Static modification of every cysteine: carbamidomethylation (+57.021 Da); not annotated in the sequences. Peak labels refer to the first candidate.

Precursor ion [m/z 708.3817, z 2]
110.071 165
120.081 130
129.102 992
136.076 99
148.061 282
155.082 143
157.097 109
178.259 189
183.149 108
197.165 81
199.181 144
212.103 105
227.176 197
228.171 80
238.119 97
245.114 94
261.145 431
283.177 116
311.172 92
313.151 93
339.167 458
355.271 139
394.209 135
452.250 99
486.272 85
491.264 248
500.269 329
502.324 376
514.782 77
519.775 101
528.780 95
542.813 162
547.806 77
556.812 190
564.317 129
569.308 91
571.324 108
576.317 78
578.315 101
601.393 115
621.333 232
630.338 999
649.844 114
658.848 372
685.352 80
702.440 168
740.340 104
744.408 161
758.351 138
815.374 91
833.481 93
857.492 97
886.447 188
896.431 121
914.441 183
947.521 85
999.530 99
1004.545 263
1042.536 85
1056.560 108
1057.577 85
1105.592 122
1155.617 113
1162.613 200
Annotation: 148.061 (y1); 261.145 (y2); 502.324 (y4); 601.393 (y5); 702.440 (y6); 833.481 (y7); 947.521 (y8); 1004.545 (y9); 1105.592 (y10); 1162.613 (y11); 630.338 (y12²⁺); 658.848 (y13²⁺); 157.097 (b2); 311.172 (b4); 815.374 (b9); 914.441 (b10); 1042.536 (b11); 1155.617 (b12); 578.315 (b12²⁺); 621.333 (y12-H2O²⁺); 649.844 (y13-H2O²⁺); 394.209 (b5-H2O); 896.431 (b10-H2O); 569.308 (b12-H2O²⁺); 129.102 (a2); 283.177 (a4); 886.447 (a10); 155.082 (int. GP); 199.181 (int. LL-CO); 212.103 (int. GPG); 227.176 (int. LL); 228.171 (int. VK); 313.151 (int. GPGT); 355.271 (int. KLL)
Assignment: VGPGTGNMTVKLLE
Reliability: almost certain, 99%
Modified residues: none | Calculated mass: 1414.7490 Da | Mass error: -0.1 ppm | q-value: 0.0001 | Species: Homo sapiens

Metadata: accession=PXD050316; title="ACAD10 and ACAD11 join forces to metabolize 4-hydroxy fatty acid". The sample is from Homo sapiens. Sample conditions: material: cell lysate affinity pull-down; extract: anti-HA pull-down. The digest was prepared with Glu-C. Spectra from Orbitrap Fusion Lumos, fragmentation method HCD.